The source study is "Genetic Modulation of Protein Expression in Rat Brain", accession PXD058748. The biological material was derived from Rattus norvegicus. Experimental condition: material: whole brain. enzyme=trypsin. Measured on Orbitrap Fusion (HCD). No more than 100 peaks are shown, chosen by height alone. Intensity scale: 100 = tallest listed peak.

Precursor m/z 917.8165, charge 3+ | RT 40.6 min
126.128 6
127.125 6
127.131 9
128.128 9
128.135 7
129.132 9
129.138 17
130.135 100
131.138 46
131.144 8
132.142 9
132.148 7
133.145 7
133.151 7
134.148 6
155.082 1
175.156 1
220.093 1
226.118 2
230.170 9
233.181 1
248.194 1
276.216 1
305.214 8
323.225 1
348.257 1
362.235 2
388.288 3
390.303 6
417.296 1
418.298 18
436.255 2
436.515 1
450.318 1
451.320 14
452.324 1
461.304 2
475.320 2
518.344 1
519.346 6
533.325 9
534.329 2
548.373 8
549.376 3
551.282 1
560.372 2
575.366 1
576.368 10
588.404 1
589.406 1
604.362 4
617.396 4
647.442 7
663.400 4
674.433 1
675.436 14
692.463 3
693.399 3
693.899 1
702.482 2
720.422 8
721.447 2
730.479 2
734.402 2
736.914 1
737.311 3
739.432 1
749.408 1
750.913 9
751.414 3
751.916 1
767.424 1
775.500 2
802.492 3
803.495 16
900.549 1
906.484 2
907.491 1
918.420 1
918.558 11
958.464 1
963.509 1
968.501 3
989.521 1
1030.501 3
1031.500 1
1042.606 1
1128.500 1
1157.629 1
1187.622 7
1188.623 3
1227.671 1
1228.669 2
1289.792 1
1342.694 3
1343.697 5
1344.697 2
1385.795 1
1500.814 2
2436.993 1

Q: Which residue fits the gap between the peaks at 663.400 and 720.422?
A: With a residue mass of 57.021, glycine (G) matches the gap of 57.022.

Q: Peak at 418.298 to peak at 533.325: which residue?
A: Observed difference: 115.027. Matching residue: aspartate (D). Residue mass: 115.027.

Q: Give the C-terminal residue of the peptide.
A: Lysine, i.e. K.

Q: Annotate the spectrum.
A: 451.320 is y1; 663.400 is y3; 720.422 is y4; 906.484 is y6; 418.298 is b1; 533.325 is b2; 604.362 is b3; 767.424 is b4; 1385.795 is b7; 693.399 is b7²⁺; 1500.814 is b8; 750.913 is b8²⁺; 989.521 is y7-CH4SO; 1187.622 is y9-CH4SO; 749.408 is b4-H2O; 390.303 is a1; 576.368 is a3; 739.432 is a4; 734.402 is int(K[TMTpro]ADD); 305.214 is tag ion; 126.128 is reporter ion; 127.125 is reporter ion; 127.131 is reporter ion; 128.128 is reporter ion; 128.135 is reporter ion; 129.132 is reporter ion; 129.138 is reporter ion; 130.135 is reporter ion; 131.138 is reporter ion; 131.144 is reporter ion; 132.142 is reporter ion; 132.148 is reporter ion; 133.145 is reporter ion; 133.151 is reporter ion; 134.148 is reporter ion; 452.324 is y1 M+1; 534.329 is b2 M+1; 693.899 is b7²⁺ M+1; 751.414 is b8²⁺ M+1; 751.916 is b8²⁺ M+2; 907.491 is y6 M+1; 1188.623 is y9-CH4SO M+1

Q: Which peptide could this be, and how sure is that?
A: {"[TMTpro]-LDAYK[TMTpro]ADDPTM[Oxidation]GEGPDK[TMTpro]": "98%"}

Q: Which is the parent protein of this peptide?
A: Syntaxin-binding protein 1 (Stxbp1, P61765), residues 209 to 225.

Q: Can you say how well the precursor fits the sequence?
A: Compared with the calculated m/z (917.8158), the error amounts to +0.8 ppm.

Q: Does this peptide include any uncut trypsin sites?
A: 1: after K5.